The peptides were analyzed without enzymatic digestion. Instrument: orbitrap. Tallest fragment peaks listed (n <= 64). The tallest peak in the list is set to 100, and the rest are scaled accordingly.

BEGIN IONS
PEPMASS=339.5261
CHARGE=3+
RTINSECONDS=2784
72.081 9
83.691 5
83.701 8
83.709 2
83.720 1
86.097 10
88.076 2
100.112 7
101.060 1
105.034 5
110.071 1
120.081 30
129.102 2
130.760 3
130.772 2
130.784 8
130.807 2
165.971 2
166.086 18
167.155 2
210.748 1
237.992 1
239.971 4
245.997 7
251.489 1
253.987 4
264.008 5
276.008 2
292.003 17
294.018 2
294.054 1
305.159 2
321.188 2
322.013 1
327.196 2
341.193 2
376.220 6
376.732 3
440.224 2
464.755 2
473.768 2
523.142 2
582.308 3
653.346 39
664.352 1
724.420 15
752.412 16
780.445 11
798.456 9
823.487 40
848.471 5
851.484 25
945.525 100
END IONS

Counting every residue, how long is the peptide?
The peptide is 9 residues long.

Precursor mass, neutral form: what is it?
1015.556 Da [(m/z − 1.00728) × 3].

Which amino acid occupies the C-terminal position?
Phenylalanine (F).

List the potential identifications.
1) APRDGRVVF (very high, 99%)

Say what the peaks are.
Imm-V: 72.081
Imm-F: 120.081
y1+: 166.086
b4+: 440.224
y8-NH3++: 464.755
int(PRDGR): 582.308
b6+: 653.346
a7+: 724.420
b7+: 752.412
a8+: 823.487
y7+: 848.471
b8+: 851.484
y8+: 945.525

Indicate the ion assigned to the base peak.
m/z 945.525 is due to y8+, that is, the last 8 residues (PRDGRVVF), charge 1+.

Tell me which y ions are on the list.
y1, y7 and y8.

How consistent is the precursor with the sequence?
The error is +0.2 ppm, given a calculated m/z of 339.5260.